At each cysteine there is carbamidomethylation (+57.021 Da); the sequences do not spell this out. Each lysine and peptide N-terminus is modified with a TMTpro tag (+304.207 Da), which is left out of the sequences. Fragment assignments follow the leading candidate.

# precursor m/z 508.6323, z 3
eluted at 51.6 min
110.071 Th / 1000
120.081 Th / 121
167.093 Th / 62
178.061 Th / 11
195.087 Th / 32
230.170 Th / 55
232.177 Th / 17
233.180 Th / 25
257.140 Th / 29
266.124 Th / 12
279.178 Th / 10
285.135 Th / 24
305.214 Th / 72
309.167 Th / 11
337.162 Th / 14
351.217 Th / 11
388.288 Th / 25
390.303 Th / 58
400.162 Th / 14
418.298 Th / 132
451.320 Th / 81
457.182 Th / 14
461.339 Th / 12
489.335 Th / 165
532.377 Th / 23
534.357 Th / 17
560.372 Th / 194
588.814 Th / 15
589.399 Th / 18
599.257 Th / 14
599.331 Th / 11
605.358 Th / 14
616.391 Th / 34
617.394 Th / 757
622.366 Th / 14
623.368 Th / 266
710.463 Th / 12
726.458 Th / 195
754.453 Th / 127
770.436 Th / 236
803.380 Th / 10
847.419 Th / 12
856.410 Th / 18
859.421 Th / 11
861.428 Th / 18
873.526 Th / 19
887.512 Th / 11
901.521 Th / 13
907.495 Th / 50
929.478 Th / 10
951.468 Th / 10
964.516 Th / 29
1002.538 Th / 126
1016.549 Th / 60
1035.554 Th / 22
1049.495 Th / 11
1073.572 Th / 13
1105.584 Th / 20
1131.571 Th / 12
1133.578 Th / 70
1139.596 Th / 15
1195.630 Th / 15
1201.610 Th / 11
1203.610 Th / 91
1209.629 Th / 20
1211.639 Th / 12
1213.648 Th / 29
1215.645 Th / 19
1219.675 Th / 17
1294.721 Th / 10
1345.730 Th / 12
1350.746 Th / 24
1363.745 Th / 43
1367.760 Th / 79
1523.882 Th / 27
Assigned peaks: 451.320: y1 +K, 623.368: y3 +DG, 770.436: y4 +F, 907.495: y5 +H, 964.516: y6 +G, 1035.554: y7 +A, 418.298: b1 +L, 489.335: b2 +A, 560.372: b3 +A, 617.394: b4 +G, 754.453: b5 +H, 901.521: b6 +F, 1016.549: b7 +D, 1073.572: b8 +G, 605.358: y3-H2O, 390.303: a1, 461.339: a2, 532.377: a3, 589.399: a4, 726.458: a5, 873.526: a6, 1523.882: p, 167.093: int GH-CO, 195.087: int GH, 257.140: int HF-CO, 266.124: int AGH, 285.135: int HF, 337.162: int AAGH, 400.162: int HFD, 457.182: int GHFD, 110.071: H immonium, 120.081: F immonium, 305.214: tag ion
Shortlist:
#1 LAAGHFDGK - near certain, 99%
Modifications: only the fixed ones; Theoretical neutral mass: 1522.8753 Da; Error: -0.2 ppm; Explained intensity: 79%; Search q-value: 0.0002; Observed mass: 1522.875 Da; Residues whose order the peaks leave open: none

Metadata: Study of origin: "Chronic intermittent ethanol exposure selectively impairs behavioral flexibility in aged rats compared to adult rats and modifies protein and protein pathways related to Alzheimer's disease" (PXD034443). The sample originates from Rattus norvegicus. The sample: material: hippocampus; time: young adult (8 weeks old at start); tmt mix: ethanol gavage and water gavage rats; fraction: 8. The proteins were cleaved with trypsin. Analysis was carried out on Q Exactive HF.